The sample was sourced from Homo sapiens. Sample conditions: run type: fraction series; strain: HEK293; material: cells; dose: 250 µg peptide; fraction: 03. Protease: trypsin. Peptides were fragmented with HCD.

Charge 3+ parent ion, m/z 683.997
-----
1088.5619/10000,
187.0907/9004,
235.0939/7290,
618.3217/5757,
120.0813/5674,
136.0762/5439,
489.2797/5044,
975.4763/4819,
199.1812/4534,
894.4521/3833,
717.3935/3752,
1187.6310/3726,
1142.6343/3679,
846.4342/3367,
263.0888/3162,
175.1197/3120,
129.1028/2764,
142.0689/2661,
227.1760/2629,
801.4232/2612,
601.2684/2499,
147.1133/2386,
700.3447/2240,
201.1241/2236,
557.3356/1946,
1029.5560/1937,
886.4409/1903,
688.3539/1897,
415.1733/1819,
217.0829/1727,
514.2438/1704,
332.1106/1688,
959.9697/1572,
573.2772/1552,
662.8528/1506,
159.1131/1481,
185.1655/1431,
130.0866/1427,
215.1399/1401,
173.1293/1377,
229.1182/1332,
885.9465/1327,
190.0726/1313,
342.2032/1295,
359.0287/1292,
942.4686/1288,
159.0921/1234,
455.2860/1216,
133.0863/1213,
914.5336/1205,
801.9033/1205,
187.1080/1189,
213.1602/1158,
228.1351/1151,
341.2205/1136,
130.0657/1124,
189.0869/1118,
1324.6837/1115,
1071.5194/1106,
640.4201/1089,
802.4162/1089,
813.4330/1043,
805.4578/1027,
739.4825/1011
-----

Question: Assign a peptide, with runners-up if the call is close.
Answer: MMSVYNHVLEEVESLNR [confident, 99%]

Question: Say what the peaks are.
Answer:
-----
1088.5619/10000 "y9",
187.0907/9004 "?",
235.0939/7290 "a2",
618.3217/5757 "y5",
120.0813/5674 "?",
136.0762/5439 "imm(Y)",
489.2797/5044 "y4",
975.4763/4819 "y8",
199.1812/4534 "?",
894.4521/3833 "y15++",
717.3935/3752 "y6",
1187.6310/3726 "y10",
1142.6343/3679 "?",
846.4342/3367 "y7",
263.0888/3162 "b2",
175.1197/3120 "y1",
129.1028/2764 "?",
142.0689/2661 "?",
227.1760/2629 "?",
801.4232/2612 "?",
601.2684/2499 "?",
147.1133/2386 "?",
700.3447/2240 "?",
201.1241/2236 "int SL",
557.3356/1946 "?",
1029.5560/1937 "?",
886.4409/1903 "y15-NH3++ M+1",
688.3539/1897 "?",
415.1733/1819 "int YNH",
217.0829/1727 "int ES",
514.2438/1704 "int VYNH",
332.1106/1688 "b3-H2O",
959.9697/1572 "y16++",
573.2772/1552 "?",
662.8528/1506 "y11++",
159.1131/1481 "int SV-CO",
185.1655/1431 "int VL-CO",
130.0866/1427 "?",
215.1399/1401 "?",
173.1293/1377 "int SL-CO",
229.1182/1332 "int EV",
885.9465/1327 "y15-NH3++",
190.0726/1313 "?",
342.2032/1295 "int VLE",
359.0287/1292 "?",
942.4686/1288 "?",
159.0921/1234 "?",
455.2860/1216 "?",
133.0863/1213 "?",
914.5336/1205 "?",
801.9033/1205 "?",
187.1080/1189 "int SV",
213.1602/1158 "int VL",
228.1351/1151 "int LN",
341.2205/1136 "?",
130.0657/1124 "?",
189.0869/1118 "int ES-CO",
1324.6837/1115 "y11",
1071.5194/1106 "?",
640.4201/1089 "?",
802.4162/1089 "?",
813.4330/1043 "?",
805.4578/1027 "?",
739.4825/1011 "?"
-----

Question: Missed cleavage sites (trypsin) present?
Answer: Zero missed sites.

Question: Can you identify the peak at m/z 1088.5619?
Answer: m/z: 1088.5619 | Ion: y9 | Description: the last 9 residues (LEEVESLNR), charge 1+

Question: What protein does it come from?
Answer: Integrator complex subunit 7 (INTS7, Q9NVH2), residues 748 to 764.

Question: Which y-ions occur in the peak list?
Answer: y1, y4, y5, y6, y7, y8, y9, y10, y11, y15 and y16.